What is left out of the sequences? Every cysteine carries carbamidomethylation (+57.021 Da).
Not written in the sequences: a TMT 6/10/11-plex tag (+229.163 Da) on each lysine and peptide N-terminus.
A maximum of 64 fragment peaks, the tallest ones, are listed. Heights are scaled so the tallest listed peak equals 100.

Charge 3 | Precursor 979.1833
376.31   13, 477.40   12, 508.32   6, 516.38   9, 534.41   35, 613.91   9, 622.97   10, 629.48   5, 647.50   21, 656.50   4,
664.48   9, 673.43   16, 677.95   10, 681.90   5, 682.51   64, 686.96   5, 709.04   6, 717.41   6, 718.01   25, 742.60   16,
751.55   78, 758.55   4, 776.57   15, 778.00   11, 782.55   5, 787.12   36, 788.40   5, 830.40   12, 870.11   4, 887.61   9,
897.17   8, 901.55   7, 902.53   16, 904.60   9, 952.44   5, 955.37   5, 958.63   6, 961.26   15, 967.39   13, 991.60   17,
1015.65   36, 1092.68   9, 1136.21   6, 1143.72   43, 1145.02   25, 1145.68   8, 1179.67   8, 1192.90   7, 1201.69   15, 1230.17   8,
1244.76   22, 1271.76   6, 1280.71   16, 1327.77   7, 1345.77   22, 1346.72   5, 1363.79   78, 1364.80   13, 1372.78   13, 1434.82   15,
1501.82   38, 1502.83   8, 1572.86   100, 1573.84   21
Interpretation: LLAEMDIQTQEAPSSTSQELGTK
Posterior probability: 99%
Could also be: none
Mods: only the fixed ones
Monoisotopic mass: 2934.5262 Da
Error: +0.6 ppm
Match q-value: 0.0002
Source protein: CDK5 regulatory subunit-associated protein 2 (CDK5RAP2, Q96SN8)
Species: Homo sapiens
Identified fragments:
376.31   13 y_1+, 477.40   12 y_2+, 508.32   6 b_7++, 516.38   9 y_3-H2O+, 534.41   35 y_3+, 613.91   9 unassigned, 622.97   10 b_9++, 629.48   5 y_4-H2O+, 647.50   21 y_4+, 656.50   4 b_4+,
664.48   9 unassigned, 673.43   16 y_11-H2O++, 677.95   10 unassigned, 681.90   5 unassigned, 682.51   64 y_11++, 686.96   5 b_10++, 709.04   6 y_12-H2O++, 717.41   6 unassigned, 718.01   25 y_12++, 742.60   16 b_11-H2O++,
751.55   78 b_11++, 758.55   4 y_5-H2O+, 776.57   15 y_5+, 778.00   11 b_12-H2O++, 782.55   5 y_13++, 787.12   36 b_12++, 788.40   5 unassigned, 830.40   12 unassigned, 870.11   4 b_14-H2O++, 887.61   9 y_6-NH3+,
897.17   8 y_15++, 901.55   7 unassigned, 902.53   16 b_6+, 904.60   9 y_6+, 952.44   5 unassigned, 955.37   5 unassigned, 958.63   6 unassigned, 961.26   15 y_16++, 967.39   13 unassigned, 991.60   17 y_7+,
1015.65   36 b_7+, 1092.68   9 y_8+, 1136.21   6 b_19-H2O++, 1143.72   43 b_8+, 1145.02   25 b_19++, 1145.68   8 unassigned, 1179.67   8 y_9+, 1192.90   7 unassigned, 1201.69   15 b_20++, 1230.17   8 b_21++,
1244.76   22 b_9+, 1271.76   6 b_22-H2O++, 1280.71   16 b_22++, 1327.77   7 unassigned, 1345.77   22 y_11-H2O+, 1346.72   5 unassigned, 1363.79   78 y_11+, 1364.80   13 y_11+ isotope, 1372.78   13 b_10+, 1434.82   15 y_12+,
1501.82   38 b_11+, 1502.83   8 b_11+ isotope, 1572.86   100 b_12+, 1573.84   21 b_12+ isotope

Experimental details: The sample was obtained from Homo sapiens. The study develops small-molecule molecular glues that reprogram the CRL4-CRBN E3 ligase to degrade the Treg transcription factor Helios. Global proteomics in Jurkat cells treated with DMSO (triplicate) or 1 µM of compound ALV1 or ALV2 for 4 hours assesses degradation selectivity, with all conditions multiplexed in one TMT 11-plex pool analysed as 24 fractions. Sample details: run type: fraction series; strain: Jurkat; material: cells; health: T-cell acute lymphoblastic leukemia cell line; time: 4 hours; tmt channels: vehicle (DMSO) x3, ALV1 1 µM, ALV2 1 µM; fraction: 23. Protease for the digest: trypsin. Run on Orbitrap Fusion Lumos, fragmented with CID. Expect fragment mass errors of up to 0.5 m/z.